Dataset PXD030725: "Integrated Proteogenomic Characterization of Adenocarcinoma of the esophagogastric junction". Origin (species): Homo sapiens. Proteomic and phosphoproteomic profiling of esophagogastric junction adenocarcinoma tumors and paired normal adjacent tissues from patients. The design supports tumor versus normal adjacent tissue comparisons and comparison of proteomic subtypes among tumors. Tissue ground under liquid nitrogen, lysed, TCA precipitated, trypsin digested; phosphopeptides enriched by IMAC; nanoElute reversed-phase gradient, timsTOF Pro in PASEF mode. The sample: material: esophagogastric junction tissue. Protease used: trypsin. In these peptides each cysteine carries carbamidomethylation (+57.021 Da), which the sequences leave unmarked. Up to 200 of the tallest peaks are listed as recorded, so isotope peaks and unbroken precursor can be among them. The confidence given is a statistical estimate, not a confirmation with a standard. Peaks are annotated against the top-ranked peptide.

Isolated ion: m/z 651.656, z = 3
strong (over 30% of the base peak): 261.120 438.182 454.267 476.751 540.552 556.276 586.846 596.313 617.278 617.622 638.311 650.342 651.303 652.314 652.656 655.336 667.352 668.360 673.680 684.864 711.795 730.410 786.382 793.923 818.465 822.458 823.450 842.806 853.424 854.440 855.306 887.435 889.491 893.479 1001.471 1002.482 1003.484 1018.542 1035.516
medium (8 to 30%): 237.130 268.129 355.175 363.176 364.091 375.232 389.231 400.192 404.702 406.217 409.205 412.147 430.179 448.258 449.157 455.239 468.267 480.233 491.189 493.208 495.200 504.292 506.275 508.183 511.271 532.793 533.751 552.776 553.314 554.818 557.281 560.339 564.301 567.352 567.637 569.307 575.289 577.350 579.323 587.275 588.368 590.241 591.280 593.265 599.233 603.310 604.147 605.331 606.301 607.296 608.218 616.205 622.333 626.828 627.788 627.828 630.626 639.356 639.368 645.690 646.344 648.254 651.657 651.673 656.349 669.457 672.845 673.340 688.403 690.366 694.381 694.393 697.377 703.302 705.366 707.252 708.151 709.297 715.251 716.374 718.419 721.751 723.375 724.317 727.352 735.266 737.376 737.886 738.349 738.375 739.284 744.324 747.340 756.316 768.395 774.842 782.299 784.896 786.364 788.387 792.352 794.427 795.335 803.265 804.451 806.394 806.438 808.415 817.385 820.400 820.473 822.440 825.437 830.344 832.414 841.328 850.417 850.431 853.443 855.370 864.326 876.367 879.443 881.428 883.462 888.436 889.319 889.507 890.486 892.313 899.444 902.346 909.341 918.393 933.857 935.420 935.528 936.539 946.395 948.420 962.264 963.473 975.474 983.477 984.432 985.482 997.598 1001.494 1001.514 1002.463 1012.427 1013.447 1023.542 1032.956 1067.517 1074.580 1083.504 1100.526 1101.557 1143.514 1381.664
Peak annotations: 237.130 (b2), 400.192 (b3), 409.205 (y3), 476.751 (b8++), 556.276 (y4), 557.281 (y4 isotope), 575.289 (b10-H2O++), 596.313 (b5), 638.311 (y5-NH3), 639.356 (a6), 651.657 (p+++), 655.336 (y5), 667.352 (b6), 768.395 (y13-H2O++), 786.382 (y6), 825.437 (a7), 850.417 (y14-NH3++), 853.443 (b7), 887.435 (y7), 888.436 (y7 isotope), 983.477 (y8-H2O), 984.432 (y8-NH3), 1001.471 (y8), 1083.504 (y9-NH3), 1100.526 (y9)
Plausible peptides:
1) VHYPVAWVNTMVFDFK (confident, 99%)
Modified residues: none; Chemical formula: C95H133N21O22S; Protein match: Phosphatidylinositol 4,5-bisphosphate 3-kinase catalytic subunit beta isoform (PIK3CB, P42338); Observed mass: 1951.946 Da; Order not fixed by the main ion series: V1-H2, P4-V5, D14-K16